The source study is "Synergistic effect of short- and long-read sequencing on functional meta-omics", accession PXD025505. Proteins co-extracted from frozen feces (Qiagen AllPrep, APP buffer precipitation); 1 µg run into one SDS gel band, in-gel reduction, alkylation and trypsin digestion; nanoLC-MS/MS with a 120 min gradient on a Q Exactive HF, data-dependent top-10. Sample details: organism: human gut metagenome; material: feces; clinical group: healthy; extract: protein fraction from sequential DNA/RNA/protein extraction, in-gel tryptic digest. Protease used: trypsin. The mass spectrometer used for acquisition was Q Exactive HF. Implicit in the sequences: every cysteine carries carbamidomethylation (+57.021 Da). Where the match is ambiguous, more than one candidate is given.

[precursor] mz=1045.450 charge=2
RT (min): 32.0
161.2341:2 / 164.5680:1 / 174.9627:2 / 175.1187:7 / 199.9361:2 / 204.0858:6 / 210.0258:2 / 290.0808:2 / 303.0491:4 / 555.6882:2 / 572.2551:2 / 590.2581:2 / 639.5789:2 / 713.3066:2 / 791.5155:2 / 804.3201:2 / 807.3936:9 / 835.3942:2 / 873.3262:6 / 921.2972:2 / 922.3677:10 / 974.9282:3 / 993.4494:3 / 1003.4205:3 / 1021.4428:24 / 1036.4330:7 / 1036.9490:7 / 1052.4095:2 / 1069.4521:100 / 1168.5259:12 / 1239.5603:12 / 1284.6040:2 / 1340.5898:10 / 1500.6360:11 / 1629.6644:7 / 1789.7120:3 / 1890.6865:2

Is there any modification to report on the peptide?
Negative.

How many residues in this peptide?
Length: 18 residues.

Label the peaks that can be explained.
y1+ at 175.1187, int CE at 290.0808, b5-H2O+ at 572.2551, b5+ at 590.2581, y6+ at 713.3066, y7+ at 873.3262, b8+ at 922.3677, a9+ at 993.4494, b9-H2O+ at 1003.4205, b9+ at 1021.4428, parent-H2O++ at 1036.4330, y9+ at 1069.4521, y10+ at 1168.5259, y11+ at 1239.5603, y12+ at 1340.5898, y13+ at 1500.6360, y14+ at 1629.6644, y15+ at 1789.7120

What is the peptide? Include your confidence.
KATCECTAVPVCCGSAYR (prob. 99%)

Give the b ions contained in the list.
b5, b8 and b9.

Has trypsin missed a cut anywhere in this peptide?
Yes, 1; the enzyme did not cut after K1.

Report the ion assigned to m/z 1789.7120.
The peak at m/z 1789.7120 belongs to y15+, i.e. the last 15 residues (CECTAVPVCCGSAYR), charge 1+.